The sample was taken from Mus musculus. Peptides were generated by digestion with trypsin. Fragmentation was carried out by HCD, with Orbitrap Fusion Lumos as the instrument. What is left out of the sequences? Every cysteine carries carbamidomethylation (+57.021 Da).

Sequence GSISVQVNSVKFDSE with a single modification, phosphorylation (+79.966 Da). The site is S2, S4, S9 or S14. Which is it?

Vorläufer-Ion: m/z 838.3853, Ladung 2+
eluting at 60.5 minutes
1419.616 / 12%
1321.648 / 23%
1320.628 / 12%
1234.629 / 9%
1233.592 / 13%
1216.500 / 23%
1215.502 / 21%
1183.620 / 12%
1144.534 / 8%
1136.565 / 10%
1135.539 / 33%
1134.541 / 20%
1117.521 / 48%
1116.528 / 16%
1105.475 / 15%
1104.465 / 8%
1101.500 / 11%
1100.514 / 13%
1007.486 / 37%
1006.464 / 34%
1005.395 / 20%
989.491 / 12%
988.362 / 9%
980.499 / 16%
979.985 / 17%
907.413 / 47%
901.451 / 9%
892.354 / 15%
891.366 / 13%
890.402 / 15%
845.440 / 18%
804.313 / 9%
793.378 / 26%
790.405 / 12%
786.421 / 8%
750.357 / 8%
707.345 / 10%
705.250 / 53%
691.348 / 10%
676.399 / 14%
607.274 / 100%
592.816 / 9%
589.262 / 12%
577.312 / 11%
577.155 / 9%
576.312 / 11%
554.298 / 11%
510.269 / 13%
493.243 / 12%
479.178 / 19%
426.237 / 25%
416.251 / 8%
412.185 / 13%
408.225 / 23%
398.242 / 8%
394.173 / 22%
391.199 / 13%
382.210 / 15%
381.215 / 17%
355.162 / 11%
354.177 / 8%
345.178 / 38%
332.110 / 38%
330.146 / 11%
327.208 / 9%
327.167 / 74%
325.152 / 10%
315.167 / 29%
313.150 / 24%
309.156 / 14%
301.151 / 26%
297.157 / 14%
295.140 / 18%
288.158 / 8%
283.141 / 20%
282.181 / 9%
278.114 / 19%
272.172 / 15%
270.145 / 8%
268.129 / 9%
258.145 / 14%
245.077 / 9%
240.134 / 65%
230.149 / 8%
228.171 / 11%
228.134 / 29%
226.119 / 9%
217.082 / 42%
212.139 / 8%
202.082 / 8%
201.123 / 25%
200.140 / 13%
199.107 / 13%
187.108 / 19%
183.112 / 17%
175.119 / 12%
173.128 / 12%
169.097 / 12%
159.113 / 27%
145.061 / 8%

site: S14 | peptide: GSISVQVNSVKFDS[+79.9663]E. The ion evidence from y4 at 577.155, y5 at 705.250 and y6 at 804.313 matches a modified S14 and not a modification on S9. S14 fits b4 at 345.178, y5 at 705.250 and y8 at 1005.395; the alternative, S4, fails to. For b4 at 345.178, y5 at 705.250 and y8 at 1005.395, S14 gives a match and placement on S2 gives none.

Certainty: 99%
Fragment ions:
b2	145.061
int. SV-CO	159.113
int. SV-H2O	169.097
int. SI-CO	173.128
int. SI-H2O	183.112
int. SV	187.108
int. VQ-CO	200.140
int. SI	201.123
int. NS	202.082
y2-H3PO4	217.082
int. VQ	228.134
int. VK	228.171
a3	230.149
b3-H2O	240.134
b3	258.145
int. SIS-H2O	270.145
int. VNS-H2O	283.141
int. SIS	288.158
int. SVQ-H2O	297.157
int. VNS	301.151
int. SVQ	315.167
b4-H2O	327.167
y3-H3PO4	332.110
b4	345.178
int. KFD	391.199
b5-H2O	426.237
y4-H3PO4	479.178
b6-H2O	554.298
y4	577.155
y5-H3PO4	607.274
y5	705.250
y7-H3PO4	793.378
y6	804.313
y8-H3PO4	907.413
y8-NH3	988.362
y8	1005.395
y9	1104.465
y10-H3PO4	1134.541
y10-NH3	1215.502
y10-NH3 M+1	1216.500